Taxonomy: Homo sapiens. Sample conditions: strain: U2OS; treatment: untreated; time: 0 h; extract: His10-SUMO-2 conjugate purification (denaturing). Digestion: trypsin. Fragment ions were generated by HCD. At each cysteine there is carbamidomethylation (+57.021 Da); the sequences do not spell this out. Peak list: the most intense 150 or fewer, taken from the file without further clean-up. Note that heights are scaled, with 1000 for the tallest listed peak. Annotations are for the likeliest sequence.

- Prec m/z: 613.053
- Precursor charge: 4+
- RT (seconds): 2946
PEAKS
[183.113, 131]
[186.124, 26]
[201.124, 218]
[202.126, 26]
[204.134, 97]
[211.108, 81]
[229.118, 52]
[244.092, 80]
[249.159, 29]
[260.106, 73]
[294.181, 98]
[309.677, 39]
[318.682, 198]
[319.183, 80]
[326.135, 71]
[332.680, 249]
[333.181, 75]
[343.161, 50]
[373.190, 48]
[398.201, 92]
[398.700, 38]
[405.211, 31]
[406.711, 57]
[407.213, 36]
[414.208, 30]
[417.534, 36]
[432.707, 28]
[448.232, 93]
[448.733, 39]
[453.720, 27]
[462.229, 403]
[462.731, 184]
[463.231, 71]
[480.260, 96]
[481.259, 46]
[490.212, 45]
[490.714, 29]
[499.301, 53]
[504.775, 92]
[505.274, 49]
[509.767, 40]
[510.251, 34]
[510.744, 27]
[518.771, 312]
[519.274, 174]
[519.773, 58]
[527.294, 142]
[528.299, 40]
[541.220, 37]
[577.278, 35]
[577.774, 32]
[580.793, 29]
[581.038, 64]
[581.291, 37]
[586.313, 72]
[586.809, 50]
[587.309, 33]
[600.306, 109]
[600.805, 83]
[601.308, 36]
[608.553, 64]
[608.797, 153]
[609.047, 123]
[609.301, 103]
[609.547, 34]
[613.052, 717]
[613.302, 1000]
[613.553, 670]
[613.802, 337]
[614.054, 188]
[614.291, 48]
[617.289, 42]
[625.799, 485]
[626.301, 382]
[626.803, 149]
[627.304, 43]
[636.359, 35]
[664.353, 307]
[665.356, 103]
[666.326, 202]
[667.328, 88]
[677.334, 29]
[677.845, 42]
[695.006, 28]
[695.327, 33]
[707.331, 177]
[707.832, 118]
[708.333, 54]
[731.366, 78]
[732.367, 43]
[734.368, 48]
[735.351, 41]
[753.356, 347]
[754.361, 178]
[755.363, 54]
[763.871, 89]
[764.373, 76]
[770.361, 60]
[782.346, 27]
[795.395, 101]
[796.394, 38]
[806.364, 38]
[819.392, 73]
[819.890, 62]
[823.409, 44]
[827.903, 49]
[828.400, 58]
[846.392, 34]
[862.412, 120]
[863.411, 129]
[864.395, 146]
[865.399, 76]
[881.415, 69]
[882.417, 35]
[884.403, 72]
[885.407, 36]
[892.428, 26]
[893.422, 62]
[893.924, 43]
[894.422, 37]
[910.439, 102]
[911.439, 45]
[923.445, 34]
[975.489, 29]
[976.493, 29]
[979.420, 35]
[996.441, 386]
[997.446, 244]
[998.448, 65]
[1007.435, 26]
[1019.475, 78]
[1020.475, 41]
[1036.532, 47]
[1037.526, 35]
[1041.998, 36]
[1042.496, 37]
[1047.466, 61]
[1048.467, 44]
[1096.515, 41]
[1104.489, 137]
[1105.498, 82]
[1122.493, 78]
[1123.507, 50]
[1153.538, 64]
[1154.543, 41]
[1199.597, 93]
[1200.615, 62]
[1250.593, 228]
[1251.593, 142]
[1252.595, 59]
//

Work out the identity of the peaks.
204.13 y2+, 823.41 y7+, 910.44 y8+, 1096.52 y9+, 1153.54 y10+, 577.28 y10++, 1250.59 y11+, 625.80 y11++, 417.53 y11+++, 707.33 y12++, 763.87 y13++, 827.90 y14++, 893.42 y15++, 580.79 y19++++, 414.21 b3+, 527.29 b4+, 664.35 b5+, 332.68 b5++, 795.40 b6+, 398.20 b6++, 923.45 b7+, 462.23 b7++, 1036.53 b8+, 518.77 b8++, 1199.60 b9+, 600.31 b9++, 677.33 b11++, 1042.00 b17++, 695.01 b17+++, 186.12 y2-H2O+, 463.23 y4-H2O+, 892.43 y8-H2O+, 617.29 y11-NH3++, 819.39 y14-NH3++, 453.72 b7-NH3++, 509.77 b8-H2O++, 499.30 a4+, 636.36 a5+, 608.55 precursor-H2O++++, 608.80 precursor-NH3++++, 613.05 precursor++++, 260.11 int(MQ), 373.19 int(MQL), 405.21 int(QLY), 510.25 int(QLHM), 333.18 b5++ isotope, 398.70 b6++ isotope, 462.73 b7++ isotope, 519.27 b8++ isotope, 519.77 b8++ 2nd isotope, 528.30 b4+ isotope, 577.77 y10++ isotope, 600.81 b9++ isotope, 601.31 b9++ 2nd isotope, 609.05 precursor-NH3++++ isotope, 609.30 precursor-NH3++++ 2nd isotope, 609.55 precursor-NH3++++ 3rd isotope, 613.30 precursor++++ isotope, 613.55 precursor++++ 2nd isotope, 613.80 precursor++++ 3rd isotope, 626.30 y11++ isotope, 626.80 y11++ 2nd isotope, 627.30 y11++ 3rd isotope, 665.36 b5+ isotope, 707.83 y12++ isotope, 708.33 y12++ 2nd isotope, 764.37 y13++ isotope, 796.39 b6+ isotope, 819.89 y14-NH3++ isotope, 828.40 y14++ isotope, 893.92 y15++ isotope, 894.42 y15++ 2nd isotope, 911.44 y8+ isotope, 1037.53 b8+ isotope, 1042.50 b17++ isotope, 1154.54 y10+ isotope, 1251.59 y11+ isotope, 1252.60 y11+ 2nd isotope

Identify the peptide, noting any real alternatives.
ERQLHMQLYPGWSARDNYGK
Assignment confidence: 98%